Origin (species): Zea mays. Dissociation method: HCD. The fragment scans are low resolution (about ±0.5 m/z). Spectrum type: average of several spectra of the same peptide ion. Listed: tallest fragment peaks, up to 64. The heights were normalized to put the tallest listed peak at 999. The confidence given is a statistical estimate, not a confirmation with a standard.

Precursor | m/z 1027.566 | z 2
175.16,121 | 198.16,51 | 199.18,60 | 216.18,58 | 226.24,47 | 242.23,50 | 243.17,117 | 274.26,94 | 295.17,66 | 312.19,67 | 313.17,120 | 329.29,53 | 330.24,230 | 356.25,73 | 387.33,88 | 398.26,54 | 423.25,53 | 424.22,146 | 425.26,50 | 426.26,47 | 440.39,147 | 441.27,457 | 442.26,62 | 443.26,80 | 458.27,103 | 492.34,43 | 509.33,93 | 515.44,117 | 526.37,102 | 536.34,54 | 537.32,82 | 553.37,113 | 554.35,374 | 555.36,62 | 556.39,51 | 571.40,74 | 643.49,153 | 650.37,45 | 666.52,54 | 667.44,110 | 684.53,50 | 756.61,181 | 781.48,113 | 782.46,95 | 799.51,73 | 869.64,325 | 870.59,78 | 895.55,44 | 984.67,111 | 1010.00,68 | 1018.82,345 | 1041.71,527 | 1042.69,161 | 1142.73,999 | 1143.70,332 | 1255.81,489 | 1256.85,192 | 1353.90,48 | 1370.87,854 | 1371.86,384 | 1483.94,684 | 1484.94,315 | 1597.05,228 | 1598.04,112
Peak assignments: y1 +R 175.16, y2 +V 274.26, y3 +I 387.33, y4 +Q 515.44, y5 +Q 643.49, y6 +L 756.61, y7 +I 869.64, y8 +D 984.67, y9 +G 1041.71, y10 +T 1142.73, y11 +I 1255.81, y12 +D 1370.87, y13 +L 1483.94, y14 +L 1597.05, b2 +QS 216.18, b3 +N 330.24, b4 +Q 458.27, b5 +L 571.40, b6 +L 684.53, b7 +D 799.51, y12-NH3 1353.90, b2-H2O 198.16, b2-NH3 199.18, b3-H2O 312.19, b3-NH3 313.17, b4-H2O 440.39, b4-NH3 441.27, b5-H2O 553.37, b5-NH3 554.35, b6-H2O 666.52, b6-NH3 667.44, b7-H2O 781.48, b8-NH3 895.55, p-H2O++ 1018.82, b4-NH3 isotope 442.26, b5-NH3 isotope 555.36, y7 isotope 870.59, y9 isotope 1042.69, y10 isotope 1143.70, y11 isotope 1256.85, y12 isotope 1371.86, y13 isotope 1484.94, y14 isotope 1598.04
Leading candidate: QSNQLLDITGDILQQIVR
Confidence: firm
Runners-up: n/a
Intensity explained: 86% | Bond coverage: 16 of 17 | Residues the ladder does not order: Q1-S2